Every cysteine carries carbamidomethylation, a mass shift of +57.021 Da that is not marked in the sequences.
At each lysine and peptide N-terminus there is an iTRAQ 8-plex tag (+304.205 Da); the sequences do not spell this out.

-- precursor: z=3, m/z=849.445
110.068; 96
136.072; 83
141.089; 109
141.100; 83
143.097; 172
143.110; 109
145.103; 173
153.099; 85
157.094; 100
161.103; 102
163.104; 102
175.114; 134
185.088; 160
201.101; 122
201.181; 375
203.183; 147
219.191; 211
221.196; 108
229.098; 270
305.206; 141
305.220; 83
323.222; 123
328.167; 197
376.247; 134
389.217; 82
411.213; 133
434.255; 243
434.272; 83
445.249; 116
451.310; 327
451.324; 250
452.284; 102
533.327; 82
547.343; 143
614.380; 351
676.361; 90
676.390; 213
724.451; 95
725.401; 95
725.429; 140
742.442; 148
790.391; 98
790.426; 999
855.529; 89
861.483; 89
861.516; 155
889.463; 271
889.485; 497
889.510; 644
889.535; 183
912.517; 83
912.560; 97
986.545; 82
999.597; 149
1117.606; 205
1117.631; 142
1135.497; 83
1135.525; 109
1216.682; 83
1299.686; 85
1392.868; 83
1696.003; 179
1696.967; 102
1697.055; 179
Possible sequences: {"ELENVPMVTTESGLQYK": "99%"}
Monoisotopic mass: 2545.3559 Da
Explained intensity: 35%
Precursor neutral mass: 2545.313 Da
Peak identities:
110.068; 96 ?
136.072; 83 ?
141.089; 109 ?
141.100; 83 ?
143.097; 172 ?
143.110; 109 ?
145.103; 173 ?
153.099; 85 ?
157.094; 100 ?
161.103; 102 ?
163.104; 102 ?
175.114; 134 ?
185.088; 160 ?
201.101; 122 ?
201.181; 375 ?
203.183; 147 ?
219.191; 211 ?
221.196; 108 ?
229.098; 270 ?
305.206; 141 ?
305.220; 83 ?
323.222; 123 ?
328.167; 197 ?
376.247; 134 ?
389.217; 82 ?
411.213; 133 ?
434.255; 243 b1
434.272; 83 ?
445.249; 116 ?
451.310; 327 ?
451.324; 250 y1
452.284; 102 ?
533.327; 82 ?
547.343; 143 b2
614.380; 351 y2
676.361; 90 ?
676.390; 213 b3
724.451; 95 ?
725.401; 95 y3-NH3
725.429; 140 ?
742.442; 148 y3
790.391; 98 ?
790.426; 999 b4
855.529; 89 y4
861.483; 89 ?
861.516; 155 ?
889.463; 271 ?
889.485; 497 b5
889.510; 644 ?
889.535; 183 ?
912.517; 83 ?
912.560; 97 y5
986.545; 82 b6
999.597; 149 y6
1117.606; 205 b7
1117.631; 142 ?
1135.497; 83 ?
1135.525; 109 ?
1216.682; 83 b8
1299.686; 85 b9-H2O
1392.868; 83 ?
1696.003; 179 ?
1696.967; 102 ?
1697.055; 179 ?

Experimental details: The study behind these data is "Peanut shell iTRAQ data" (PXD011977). The sample was sourced from Arachis hypogaea. Sample conditions: run type: fraction series; material: shell; extract: high-pH reversed-phase peptide fraction; itraq channels: mixed treatment conditions. Proteins were cut into peptides with trypsin. Instrument: TripleTOF 5600.